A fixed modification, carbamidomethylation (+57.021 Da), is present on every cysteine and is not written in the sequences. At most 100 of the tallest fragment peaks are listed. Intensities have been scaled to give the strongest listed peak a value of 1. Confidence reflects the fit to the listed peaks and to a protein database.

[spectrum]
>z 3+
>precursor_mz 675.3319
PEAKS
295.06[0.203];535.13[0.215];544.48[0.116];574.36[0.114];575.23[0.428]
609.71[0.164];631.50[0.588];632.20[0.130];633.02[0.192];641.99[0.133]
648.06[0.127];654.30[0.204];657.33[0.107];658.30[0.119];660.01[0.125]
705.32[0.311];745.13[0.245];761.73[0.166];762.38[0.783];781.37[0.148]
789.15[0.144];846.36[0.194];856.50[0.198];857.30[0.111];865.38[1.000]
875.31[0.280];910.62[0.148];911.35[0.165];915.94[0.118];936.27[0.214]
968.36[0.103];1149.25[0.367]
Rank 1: FFPYYAFNVLGGLDSEGK (99%)
Chemical formula: C98H134N20O27
Error: +0.6 ppm
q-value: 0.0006
Order taken from the database: P3-Y5, N8-V9, D14-S15, G17-K18
Peak assignments:
295.06: b2
535.13: y5
544.48: y11++
575.23: b9++
631.50: b10++
648.06: y6
654.30: y13++
660.01: b11++
705.32: y7
745.13: b13++ or y8-NH3
762.38: y8
789.15: b6
846.36: b15++
856.50: y16-H2O++
865.38: y16++
875.31: y9
911.35: b16++
936.27: b7
1149.25: b9

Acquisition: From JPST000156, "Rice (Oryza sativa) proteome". The material is from Oryza sativa. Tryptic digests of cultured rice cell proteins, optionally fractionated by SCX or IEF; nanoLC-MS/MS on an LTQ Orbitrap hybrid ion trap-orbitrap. Digestion protease: trypsin. Instrument: LTQ Orbitrap. Fragments were measured at unit resolution, so match them within 0.5 m/z.